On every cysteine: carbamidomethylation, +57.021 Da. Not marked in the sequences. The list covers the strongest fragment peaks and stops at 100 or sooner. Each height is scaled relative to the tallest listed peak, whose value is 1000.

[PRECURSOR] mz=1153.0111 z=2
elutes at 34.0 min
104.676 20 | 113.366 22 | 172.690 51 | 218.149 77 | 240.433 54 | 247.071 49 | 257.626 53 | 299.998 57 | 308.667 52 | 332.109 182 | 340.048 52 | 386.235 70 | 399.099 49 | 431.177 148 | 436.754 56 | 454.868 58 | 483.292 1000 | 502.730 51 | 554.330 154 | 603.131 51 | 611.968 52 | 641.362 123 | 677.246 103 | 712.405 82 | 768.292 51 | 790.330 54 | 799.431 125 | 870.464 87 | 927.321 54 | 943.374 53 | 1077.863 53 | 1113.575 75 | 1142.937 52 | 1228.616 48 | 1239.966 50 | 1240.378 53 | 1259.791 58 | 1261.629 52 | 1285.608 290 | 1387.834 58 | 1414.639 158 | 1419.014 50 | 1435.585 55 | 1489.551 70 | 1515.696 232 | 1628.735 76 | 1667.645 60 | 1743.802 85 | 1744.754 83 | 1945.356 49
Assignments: 218.15 -> y2, 332.11 -> b3, 431.18 -> b4, 483.29 -> y5, 554.33 -> y6, 641.36 -> y7, 677.25 -> b6, 712.41 -> y8, 790.33 -> b7, 799.43 -> y9, 870.46 -> y10, 1285.61 -> y14, 1414.64 -> y15, 1489.55 -> b14-NH3, 1515.70 -> y16, 1743.80 -> y18
Proposed peptide: SEDVMDLTEGDNEASASAPPAAK
ID confidence: 99%
Alternative assignments: nothing close
Modifications: none
Precursor error: +0.6 ppm
Share of listed intensity explained: 62%
Bonds covered: 14 of 22
Observed mass: 2304.008 Da

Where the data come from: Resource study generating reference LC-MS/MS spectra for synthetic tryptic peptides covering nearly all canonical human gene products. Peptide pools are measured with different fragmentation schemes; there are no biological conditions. Fragmented by HCD. Source: synthetic peptides.